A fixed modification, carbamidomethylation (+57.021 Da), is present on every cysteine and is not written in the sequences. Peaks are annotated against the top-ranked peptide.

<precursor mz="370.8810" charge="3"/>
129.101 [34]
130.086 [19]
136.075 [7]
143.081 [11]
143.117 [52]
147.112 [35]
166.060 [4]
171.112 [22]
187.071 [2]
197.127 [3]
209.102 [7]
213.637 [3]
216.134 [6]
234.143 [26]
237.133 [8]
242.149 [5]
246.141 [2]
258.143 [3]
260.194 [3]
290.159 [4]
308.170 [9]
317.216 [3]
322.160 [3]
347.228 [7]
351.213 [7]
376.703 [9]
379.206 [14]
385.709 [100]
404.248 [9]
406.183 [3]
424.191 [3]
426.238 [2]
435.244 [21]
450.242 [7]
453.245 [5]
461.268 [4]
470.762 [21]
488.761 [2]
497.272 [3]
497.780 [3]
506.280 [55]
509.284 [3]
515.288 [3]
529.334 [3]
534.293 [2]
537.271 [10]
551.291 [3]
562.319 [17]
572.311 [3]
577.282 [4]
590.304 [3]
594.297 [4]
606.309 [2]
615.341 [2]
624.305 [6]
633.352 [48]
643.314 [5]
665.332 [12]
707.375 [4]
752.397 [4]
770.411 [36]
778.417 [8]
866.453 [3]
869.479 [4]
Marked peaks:
ion	m/z
y1+ +K	147.112
y2+ +S	234.143
y3+ +L	347.228
y4+ +N	461.268
y5+ +T	562.319
y6+ +A	633.352
y7+ +H	770.411
y7++	385.709
y8+ +V	869.479
y8++	435.244
y9++ +A	470.762
y10++ +A	506.280
b2+ +VA	171.112
b3+ +A	242.149
y1-H2O+	129.101
y1-NH3+	130.086
y2-H2O+	216.134
y6-H2O+	615.341
y7-H2O+	752.397
y7-H2O++	376.703
y8-H2O++	426.238
y10-H2O++	497.272
a2+	143.117
internal AA	143.081
internal HA	209.102
internal VH	237.133
internal AVH	308.170
internal AAVH	379.206
internal HATN	424.191
Proposed peptides:
1. VAAVHATNLSK: 99%
Mods: none | Theoretical neutral mass: 1109.6193 Da | Mass error: +1.7 ppm | Matched intensity: 80% | Backbone bonds with an ion: 10 of 10 | Neutral mass: 1109.621 Da | Stretches of unproven order: none

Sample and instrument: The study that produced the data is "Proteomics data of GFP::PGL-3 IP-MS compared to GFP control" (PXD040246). Sample source (organism): Caenorhabditis elegans. The sample: material: embryos; treatment: heat stress (26 °C); extract: GFP-Trap immunoprecipitation. The enzyme used for digestion was trypsin. The instrument was Orbitrap Exploris 480, and the fragmentation method was HCD.